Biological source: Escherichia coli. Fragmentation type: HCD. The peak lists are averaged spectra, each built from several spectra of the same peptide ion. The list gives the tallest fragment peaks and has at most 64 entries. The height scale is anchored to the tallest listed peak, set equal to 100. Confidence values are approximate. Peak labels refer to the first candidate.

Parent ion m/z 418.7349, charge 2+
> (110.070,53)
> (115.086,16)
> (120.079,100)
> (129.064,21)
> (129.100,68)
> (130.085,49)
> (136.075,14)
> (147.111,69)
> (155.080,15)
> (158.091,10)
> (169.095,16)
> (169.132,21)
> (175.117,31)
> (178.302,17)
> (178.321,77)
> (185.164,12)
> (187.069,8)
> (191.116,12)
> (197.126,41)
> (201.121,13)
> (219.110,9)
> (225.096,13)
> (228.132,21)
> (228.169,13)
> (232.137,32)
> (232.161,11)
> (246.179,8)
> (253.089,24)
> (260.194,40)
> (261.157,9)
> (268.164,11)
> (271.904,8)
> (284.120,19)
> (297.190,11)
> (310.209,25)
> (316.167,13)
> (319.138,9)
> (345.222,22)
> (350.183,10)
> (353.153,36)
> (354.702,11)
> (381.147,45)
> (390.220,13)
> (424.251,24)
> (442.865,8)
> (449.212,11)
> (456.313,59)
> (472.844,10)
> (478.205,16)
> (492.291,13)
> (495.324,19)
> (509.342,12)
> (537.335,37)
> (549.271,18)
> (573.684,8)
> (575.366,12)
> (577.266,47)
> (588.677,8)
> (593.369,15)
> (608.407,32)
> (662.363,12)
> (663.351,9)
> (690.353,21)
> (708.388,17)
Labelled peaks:
147.11 → y1
260.19 → y2
456.31 → y4
593.37 → y5
297.19 → y5^2+
354.70 → y6^2+
390.22 → y7^2+
129.06 → b2
381.15 → b4
577.27 → b6
690.35 → b7
129.10 → y1-18
130.09 → y1-17
353.15 → a4
549.27 → a6
662.36 → a7
310.21 → int. PVL
449.21 → int. DHPV
110.07 → imm(H)
Best candidate: GADHPVLK
Reliability: high, 99%
Modifications: none
Monoisotopic mass: 835.4552 Da
Species: Escherichia coli